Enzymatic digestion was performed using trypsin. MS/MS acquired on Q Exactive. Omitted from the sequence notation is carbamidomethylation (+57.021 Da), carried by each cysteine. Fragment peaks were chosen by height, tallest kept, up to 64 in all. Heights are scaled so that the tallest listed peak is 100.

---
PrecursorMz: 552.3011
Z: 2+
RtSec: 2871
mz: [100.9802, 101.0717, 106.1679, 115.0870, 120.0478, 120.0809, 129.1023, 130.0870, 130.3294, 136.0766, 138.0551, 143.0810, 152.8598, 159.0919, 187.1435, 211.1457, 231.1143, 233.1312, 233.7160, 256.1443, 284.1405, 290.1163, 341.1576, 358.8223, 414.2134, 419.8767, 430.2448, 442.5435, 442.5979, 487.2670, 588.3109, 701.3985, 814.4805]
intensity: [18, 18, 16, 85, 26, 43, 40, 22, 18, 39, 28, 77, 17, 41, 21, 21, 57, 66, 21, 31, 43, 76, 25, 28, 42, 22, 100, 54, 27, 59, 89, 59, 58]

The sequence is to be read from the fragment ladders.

For the precursor at m/z 552.3011 in charge state 2+, the neutral mass is 1102.588 Da.

y ions: C-terminus first, starting mass water plus a proton (19.018):
y? 430.2448: +411.2270 = unidentified residues
y? 487.2670: +57.0222 = G
y? 588.3109: +101.0439 = T
y? 701.3985: +113.0876 = L/I
y? 814.4805: +113.0820 = L/I
The whole peptide (MH+) lies 289.11 above the last y ion, matching unidentified residues

b series, N-terminal residue first, counted from a proton (1.007):
b2 143.0810: +142.0737 = a mass that would fit A + A
b3 290.1163: +147.0353 = M(+15.99)

The steps fix [gap 142.0737]M[Oxidation]LLTG[gap 411.2270], where a mass stands for residues that they leave open. L stands for leucine or isoleucine, which have the same mass.

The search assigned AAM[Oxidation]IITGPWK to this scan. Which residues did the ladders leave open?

142.0737 = AA (calculated 142.074)
411.2270 = PWK (calculated 411.227)
The whole peptide comes to 1102.585 Da, against 1102.588 measured.

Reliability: 0.99
Annotated peaks: 430.2448 [y3], 487.2670 [y4], 588.3109 [y5], 701.3985 [y6], 814.4805 [y7], 143.0810 [b2], 290.1163 [b3], 129.1023 [y1-18], 130.0870 [y1-17], 115.0870 [a2], 256.1443 [int. PW-28], 284.1405 [int. PW], 341.1576 [int. GPW], 159.0919 [W immonium]